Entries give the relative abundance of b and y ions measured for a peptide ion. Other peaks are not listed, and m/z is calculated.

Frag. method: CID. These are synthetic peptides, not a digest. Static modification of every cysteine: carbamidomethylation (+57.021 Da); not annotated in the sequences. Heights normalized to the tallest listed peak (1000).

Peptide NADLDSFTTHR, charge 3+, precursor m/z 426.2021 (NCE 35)
```
156.59/6 (y2 2+);
175.12/56 (y1);
186.09/693 (b2);
207.12/34 (y3 2+);
257.64/178 (y4 2+);
301.11/99 (b3);
312.18/57 (y2);
331.17/105 (y5 2+);
374.69/677 (y6 2+);
413.23/114 (y3);
432.20/232 (y7 2+);
488.75/1000 (y8 2+);
514.27/205 (y4);
529.23/138 (b5);
551.74/48 (b10 2+);
581.78/870 (y10 2+);
616.26/34 (b6);
661.34/33 (y5);
748.37/25 (y6);
763.33/15 (b7);
863.40/19 (y7);
864.37/9 (b8)
```

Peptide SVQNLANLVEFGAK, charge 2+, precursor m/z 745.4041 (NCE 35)
```
218.15/11 (y2);
275.17/115 (y3);
315.17/46 (b3);
382.22/4 (y7 2+);
422.24/270 (y4);
429.21/42 (b4);
439.24/7 (y8 2+);
531.30/7 (y10 2+);
542.29/383 (b5);
551.28/513 (y5);
588.32/13 (y11 2+);
613.33/134 (b6);
650.35/283 (y6);
652.35/578 (y12 2+);
701.89/41 (y13 2+);
727.37/245 (b7);
763.43/129 (y7);
840.46/128 (b8);
877.48/441 (y8);
939.53/199 (b9);
948.51/1000 (y9);
1061.60/116 (y10);
1068.57/167 (b10);
1175.64/201 (y11);
1215.64/130 (b11);
1272.66/63 (b12);
1303.70/31 (y12);
1343.70/77 (b13);
1402.77/2 (y13)
```

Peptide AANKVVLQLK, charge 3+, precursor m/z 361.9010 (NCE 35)
```
143.08/108 (b2);
147.11/9 (y1);
193.11/4 (b4 2+);
194.63/5 (y3 2+);
242.65/83 (b5 2+);
251.17/128 (y4 2+);
257.12/8 (b3);
260.20/38 (y2);
292.18/141 (b6 2+);
300.71/136 (y5 2+);
348.72/54 (b7 2+);
350.24/25 (y6 2+);
385.22/82 (b4);
388.26/145 (y3);
412.75/13 (b8 2+);
414.29/28 (y7 2+);
469.30/8 (b9 2+);
471.31/1000 (y8 2+);
484.29/257 (b5);
501.34/637 (y4);
506.83/322 (y9 2+);
583.36/109 (b6);
600.41/208 (y5);
696.44/5 (b7);
699.48/31 (y6);
824.50/1 (b8);
827.57/1 (y7)
```

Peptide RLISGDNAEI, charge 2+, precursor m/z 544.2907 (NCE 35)
```
261.14/44 (y2);
270.19/12 (b2);
321.68/1 (b6 2+);
332.18/17 (y3);
378.70/15 (b7 2+);
383.28/153 (b3);
414.22/167 (b8 2+);
446.22/18 (y4);
470.31/257 (b4);
478.74/1000 (b9 2+);
527.33/21 (b5);
561.25/2 (y5);
618.27/11 (y6);
642.36/29 (b6);
705.30/76 (y7);
756.40/62 (b7);
818.39/11 (y8);
827.44/354 (b8);
956.48/365 (b9)
```

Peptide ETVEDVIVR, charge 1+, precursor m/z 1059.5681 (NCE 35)
```
330.17/14 (b3);
387.27/62 (y3);
486.34/1000 (y4);
574.24/17 (b5);
601.37/380 (y5);
673.30/71 (b6);
730.41/37 (y6);
786.39/15 (b7);
829.48/48 (y7);
885.46/13 (b8);
930.53/429 (y8)
```

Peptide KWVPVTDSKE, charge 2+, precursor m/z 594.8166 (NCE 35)
```
276.16/16 (y2);
290.13/1 (y5 2+);
315.18/39 (b2);
356.21/2 (b6 2+);
363.19/246 (y3);
388.20/16 (y7 2+);
414.25/425 (b3);
437.73/6 (y8 2+);
457.24/5 (b8 2+);
478.21/37 (y4);
511.30/26 (b4);
521.29/80 (b9 2+);
530.77/49 (y9 2+);
579.26/77 (y5);
610.37/116 (b5);
678.33/13 (y6);
711.42/53 (b6);
775.38/1000 (y7);
826.45/454 (b7);
874.45/280 (y8);
913.48/117 (b8);
1041.57/82 (b9);
1060.53/414 (y9)
```

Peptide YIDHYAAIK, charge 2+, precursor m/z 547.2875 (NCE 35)
```
260.20/32 (y2);
277.15/123 (b2);
331.23/31 (y3);
346.66/4 (b5 2+);
351.70/44 (y6 2+);
382.17/37 (b6 2+);
392.18/77 (b3);
402.27/66 (y4);
409.21/284 (y7 2+);
417.69/38 (b7 2+);
465.76/124 (y8 2+);
474.23/4 (b8 2+);
529.24/328 (b4);
565.33/158 (y5);
692.30/46 (b5);
702.39/227 (y6);
763.34/52 (b6);
817.42/1000 (y7);
834.38/223 (b7);
930.50/120 (y8);
947.46/341 (b8)
```

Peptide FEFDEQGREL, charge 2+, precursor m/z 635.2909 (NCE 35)
```
261.14/31 (y2);
277.12/536 (b2);
366.19/10 (y6 2+);
417.25/96 (y3);
424.19/99 (b3);
474.27/540 (y4);
497.24/296 (y8 2+);
505.22/79 (b8 2+);
539.21/154 (b4);
561.76/36 (y9 2+);
569.74/665 (b9 2+);
602.33/345 (y5);
668.26/100 (b5);
731.37/284 (y6);
796.31/143 (b6);
846.40/394 (y7);
853.34/33 (b7);
993.46/1000 (y8);
1009.44/216 (b8);
1122.51/34 (y9);
1138.48/48 (b9)
```

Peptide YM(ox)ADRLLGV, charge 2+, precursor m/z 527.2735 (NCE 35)
```
175.11/135 (y2);
279.19/1 (y5 2+);
288.19/66 (y3);
311.11/218 (b2);
327.14/8 (b5 2+);
336.71/2 (y6 2+);
372.22/1 (y7 2+);
382.14/62 (b3);
383.68/105 (b6 2+);
401.28/13 (y4);
440.22/623 (b7 2+);
445.74/49 (y8 2+);
468.73/319 (b8 2+);
497.17/35 (b4);
557.38/50 (y5);
653.27/52 (b5);
672.40/111 (y6);
743.44/1000 (y7);
766.36/249 (b6);
879.44/495 (b7);
890.48/39 (y8);
936.46/69 (b8)
```

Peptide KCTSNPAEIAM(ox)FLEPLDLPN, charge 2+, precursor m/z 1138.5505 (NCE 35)
```
343.20/28 (y3);
390.18/13 (b3);
458.22/14 (y4);
477.21/16 (b4);
571.31/9 (y5);
591.26/60 (b5);
610.28/9 (b11 2+);
668.36/555 (y6);
683.81/9 (b12 2+);
688.31/14 (b6);
740.35/13 (b13 2+);
759.35/64 (b7);
797.40/225 (y7);
804.87/38 (b14 2+);
853.40/39 (b15 2+);
888.39/221 (b8);
909.94/35 (b16 2+);
910.49/112 (y8);
967.46/335 (b17 2+);
1001.47/550 (b9);
1024.00/1000 (b18 2+);
1057.56/104 (y9);
1072.51/364 (b10);
1072.52/364 (b19 2+);
1204.59/88 (y10);
1219.54/191 (b11);
1275.63/151 (y11);
1366.61/177 (b12);
1388.71/51 (y12);
1479.70/520 (b13);
1517.76/21 (y13);
1588.79/6 (y14);
1608.74/921 (b14);
1685.85/68 (y15);
1705.79/12 (b15);
1799.89/11 (y16);
1818.88/61 (b16);
1886.92/4 (y17);
1933.90/101 (b17);
1987.97/6 (y18)
```

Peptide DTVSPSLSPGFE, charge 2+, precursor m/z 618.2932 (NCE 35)
```
217.08/10 (b2);
295.13/12 (y2);
316.15/23 (b3);
352.15/7 (y3);
403.18/119 (b4);
449.20/375 (y4);
500.24/15 (b5);
536.24/1000 (y5);
587.27/46 (b6);
649.32/18 (y6);
700.35/890 (b7);
736.35/22 (y7);
787.38/330 (b8);
833.40/233 (y8);
884.44/4 (b9);
920.44/82 (y9);
941.46/26 (b10);
1019.50/8 (y10);
1088.53/182 (b11);
1120.55/1 (y11)
```

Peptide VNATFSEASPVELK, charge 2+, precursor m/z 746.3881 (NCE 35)
```
214.12/29 (b2);
260.20/71 (y2);
285.16/60 (b3);
372.22/2 (y7 2+);
386.20/72 (b4);
389.24/93 (y3);
480.26/16 (y9 2+);
488.31/29 (y4);
533.27/203 (b5);
553.79/31 (y10 2+);
585.36/762 (y5);
604.31/13 (y11 2+);
620.30/45 (b6);
639.83/63 (y12 2+);
672.39/831 (y6);
696.85/60 (y13 2+);
743.43/5 (y7);
749.35/2 (b7);
820.38/264 (b8);
872.47/423 (y8);
907.42/134 (b9);
959.50/1000 (y9);
1004.47/9 (b10);
1103.54/169 (b11);
1106.57/583 (y10);
1207.62/340 (y11);
1232.58/195 (b12);
1278.66/206 (y12);
1345.66/112 (b13)
```

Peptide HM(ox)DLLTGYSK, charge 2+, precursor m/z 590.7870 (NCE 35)
```
234.14/198 (y2);
278.14/21 (y5 2+);
285.10/203 (b2);
364.18/11 (b6 2+);
391.23/33 (y7 2+);
397.21/59 (y3);
400.13/157 (b3);
454.23/302 (y4);
474.22/85 (b8 2+);
513.21/186 (b4);
517.73/277 (b9 2+);
522.26/143 (y9 2+);
555.28/381 (y5);
626.30/214 (b5);
668.36/216 (y6);
727.34/93 (b6);
781.45/370 (y7);
784.37/185 (b7);
896.47/1000 (y8);
947.43/310 (b8);
1034.46/229 (b9);
1043.51/898 (y9)
```

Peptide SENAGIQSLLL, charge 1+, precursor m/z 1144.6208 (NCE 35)
```
331.12/1 (b3);
358.27/1 (y3);
402.16/7 (b4);
445.30/5 (y4);
459.18/9 (b5);
572.27/53 (b6);
573.36/106 (y5);
686.44/8 (y6);
700.33/78 (b7);
743.47/7 (y7);
787.36/60 (b8);
814.50/38 (y8);
900.44/522 (b9);
928.55/66 (y9);
1013.53/1000 (b10)
```